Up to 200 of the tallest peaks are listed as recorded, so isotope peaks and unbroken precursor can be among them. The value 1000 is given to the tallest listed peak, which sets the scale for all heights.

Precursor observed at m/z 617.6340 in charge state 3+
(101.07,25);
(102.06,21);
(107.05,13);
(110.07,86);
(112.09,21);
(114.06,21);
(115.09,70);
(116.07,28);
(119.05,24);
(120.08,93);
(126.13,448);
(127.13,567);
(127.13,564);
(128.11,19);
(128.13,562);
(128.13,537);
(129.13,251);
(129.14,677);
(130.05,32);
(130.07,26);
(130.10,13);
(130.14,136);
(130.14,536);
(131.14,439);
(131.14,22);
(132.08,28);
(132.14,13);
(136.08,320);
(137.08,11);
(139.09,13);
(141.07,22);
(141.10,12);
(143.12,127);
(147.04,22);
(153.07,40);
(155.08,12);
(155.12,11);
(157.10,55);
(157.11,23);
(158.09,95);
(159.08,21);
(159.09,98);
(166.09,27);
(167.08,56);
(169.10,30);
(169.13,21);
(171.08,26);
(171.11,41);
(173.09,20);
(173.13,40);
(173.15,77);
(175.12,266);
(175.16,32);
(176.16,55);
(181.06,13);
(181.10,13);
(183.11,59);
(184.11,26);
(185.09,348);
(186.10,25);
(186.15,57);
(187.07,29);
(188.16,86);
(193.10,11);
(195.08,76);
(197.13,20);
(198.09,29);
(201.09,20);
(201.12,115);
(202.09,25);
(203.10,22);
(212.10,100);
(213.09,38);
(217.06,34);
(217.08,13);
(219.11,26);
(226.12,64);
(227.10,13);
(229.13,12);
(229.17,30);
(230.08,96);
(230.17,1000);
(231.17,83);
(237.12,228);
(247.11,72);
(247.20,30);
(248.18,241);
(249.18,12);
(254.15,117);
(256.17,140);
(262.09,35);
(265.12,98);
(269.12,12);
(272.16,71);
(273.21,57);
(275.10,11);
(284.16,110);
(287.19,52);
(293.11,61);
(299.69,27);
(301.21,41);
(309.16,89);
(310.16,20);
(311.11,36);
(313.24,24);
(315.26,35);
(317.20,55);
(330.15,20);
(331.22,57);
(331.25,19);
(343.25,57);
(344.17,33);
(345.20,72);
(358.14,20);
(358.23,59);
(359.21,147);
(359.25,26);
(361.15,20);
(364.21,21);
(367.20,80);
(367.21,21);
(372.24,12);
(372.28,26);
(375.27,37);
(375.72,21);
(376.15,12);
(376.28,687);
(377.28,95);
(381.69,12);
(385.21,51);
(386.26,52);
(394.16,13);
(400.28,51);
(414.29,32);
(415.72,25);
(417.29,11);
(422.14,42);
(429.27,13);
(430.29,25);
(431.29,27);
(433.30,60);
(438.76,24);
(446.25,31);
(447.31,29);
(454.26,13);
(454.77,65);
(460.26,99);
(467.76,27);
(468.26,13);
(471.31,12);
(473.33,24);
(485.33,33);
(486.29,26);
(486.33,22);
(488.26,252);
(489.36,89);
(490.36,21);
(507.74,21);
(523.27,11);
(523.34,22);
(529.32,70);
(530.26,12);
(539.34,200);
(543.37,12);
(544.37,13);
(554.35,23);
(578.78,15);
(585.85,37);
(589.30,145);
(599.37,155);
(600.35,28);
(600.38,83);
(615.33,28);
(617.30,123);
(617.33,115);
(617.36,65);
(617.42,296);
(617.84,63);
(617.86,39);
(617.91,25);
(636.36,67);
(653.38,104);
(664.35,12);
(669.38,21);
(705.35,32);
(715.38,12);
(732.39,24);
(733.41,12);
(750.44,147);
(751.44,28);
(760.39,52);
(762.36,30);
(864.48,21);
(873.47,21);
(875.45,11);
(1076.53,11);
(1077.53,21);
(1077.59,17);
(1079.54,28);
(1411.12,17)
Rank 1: (+42.01)-AAVTYEYM(+15.99)NPNYK(+229.16), 0.99
Chemical formula: C81[13C]4H124N17[15N]O26S
Precursor mass error: +2.3 ppm
Share of listed intensity explained: 54%
Bonds covered: 9 of 12
Neutral mass: 1849.880 Da
Identified fragments: 376.28 is y1, 539.34 is y2, 653.38 is y3, 750.44 is y4, 375.72 is y4++, 864.48 is y5, 114.06 is b1, 185.09 is b2, 284.16 is b3, 385.21 is b4, 359.25 is y1-NH3, 636.36 is y3-NH3, 733.41 is y4-NH3, 367.21 is y4-NH3++, 167.08 is b2-H2O, 367.20 is b4-H2O, 530.26 is b5-H2O, 157.10 is a2, 256.17 is a3, 254.15 is int. AVT-H2O, 272.16 is int. AVT, 376.15 is int. TYE-H2O, 394.16 is int. TYE, 102.06 is E immonium, 136.08 is Y immonium, 230.17 is whole tag, 126.13 is tag reporter, 127.13 is tag reporter, 127.13 is tag reporter, 128.13 is tag reporter, 128.13 is tag reporter, 129.13 is tag reporter, 129.14 is tag reporter, 130.14 is tag reporter, 130.14 is tag reporter, 131.14 is tag reporter, 131.14 is tag reporter, 132.14 is tag reporter iso1, 137.08 is Y immonium iso1, 186.10 is b2 iso1, 231.17 is whole tag iso1, 377.28 is y1 iso1, 751.44 is y4 iso1

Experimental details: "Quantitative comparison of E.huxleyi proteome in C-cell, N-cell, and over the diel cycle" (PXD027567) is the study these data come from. Source species: Emiliania huxleyi. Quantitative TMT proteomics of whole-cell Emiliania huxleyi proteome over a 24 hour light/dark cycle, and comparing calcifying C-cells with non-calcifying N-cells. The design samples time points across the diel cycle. Digestion protease: trypsin. Measured on Q Exactive HF (HCD).